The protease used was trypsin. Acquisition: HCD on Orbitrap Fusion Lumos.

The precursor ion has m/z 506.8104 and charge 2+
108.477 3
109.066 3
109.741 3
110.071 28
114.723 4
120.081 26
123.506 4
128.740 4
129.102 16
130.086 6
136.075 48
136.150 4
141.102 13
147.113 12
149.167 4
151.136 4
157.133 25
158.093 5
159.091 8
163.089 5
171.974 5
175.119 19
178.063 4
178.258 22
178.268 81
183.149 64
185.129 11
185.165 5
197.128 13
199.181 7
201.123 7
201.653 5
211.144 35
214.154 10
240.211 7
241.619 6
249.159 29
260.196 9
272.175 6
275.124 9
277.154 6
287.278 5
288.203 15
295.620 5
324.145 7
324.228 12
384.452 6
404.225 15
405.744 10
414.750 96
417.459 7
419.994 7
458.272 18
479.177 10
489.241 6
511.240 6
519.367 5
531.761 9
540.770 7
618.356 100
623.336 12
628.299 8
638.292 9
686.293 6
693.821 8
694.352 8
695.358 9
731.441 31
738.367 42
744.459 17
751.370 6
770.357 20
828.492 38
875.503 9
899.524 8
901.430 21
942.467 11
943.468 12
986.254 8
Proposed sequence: LAPILTSAAR
Confidence: near certain
Modifications: none
Elemental formula: C45H81N13O13
Calculated mass: 1011.6077 Da
Mass error: -1.4 ppm
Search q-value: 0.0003
Precursor neutral mass: 1011.606 Da
Fragment annotation:
m/z 175.119: y1
m/z 404.225: y4
m/z 618.356: y6
m/z 731.441: y7
m/z 828.492: y8
m/z 414.750: y8(2+)
m/z 899.524: y9
m/z 185.129: b2
m/z 158.093: y1-NH3
m/z 405.744: y8-H2O(2+)
m/z 157.133: a2
m/z 324.228: internal-PIL